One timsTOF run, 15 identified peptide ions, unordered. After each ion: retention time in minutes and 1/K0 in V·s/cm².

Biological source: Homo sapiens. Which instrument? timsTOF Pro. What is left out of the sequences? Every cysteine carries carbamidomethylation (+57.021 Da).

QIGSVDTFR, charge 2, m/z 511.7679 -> 1/K0 0.845, RT 39.0 min
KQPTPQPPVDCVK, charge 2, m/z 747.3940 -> 1/K0 1.005, RT 29.5 min
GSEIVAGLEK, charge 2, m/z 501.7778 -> 1/K0 0.837, RT 38.9 min
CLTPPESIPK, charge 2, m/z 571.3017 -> 1/K0 0.878, RT 43.7 min
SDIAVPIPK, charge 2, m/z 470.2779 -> 1/K0 0.794, RT 50.9 min
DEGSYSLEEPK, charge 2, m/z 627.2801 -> 1/K0 0.910, RT 37.7 min
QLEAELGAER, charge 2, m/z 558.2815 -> 1/K0 0.861, RT 35.9 min
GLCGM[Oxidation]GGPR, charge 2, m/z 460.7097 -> 1/K0 0.801, RT 17.0 min
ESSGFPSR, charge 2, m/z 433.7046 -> 1/K0 0.771, RT 20.2 min
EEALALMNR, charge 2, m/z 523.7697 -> 1/K0 0.849, RT 46.0 min
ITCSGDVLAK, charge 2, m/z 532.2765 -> 1/K0 0.855, RT 30.9 min
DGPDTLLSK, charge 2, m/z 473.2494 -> 1/K0 0.802, RT 40.5 min
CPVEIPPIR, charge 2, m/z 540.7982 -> 1/K0 0.871, RT 53.0 min
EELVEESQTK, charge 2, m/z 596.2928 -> 1/K0 0.893, RT 25.5 min
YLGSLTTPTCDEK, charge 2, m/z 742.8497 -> 1/K0 0.995, RT 43.7 min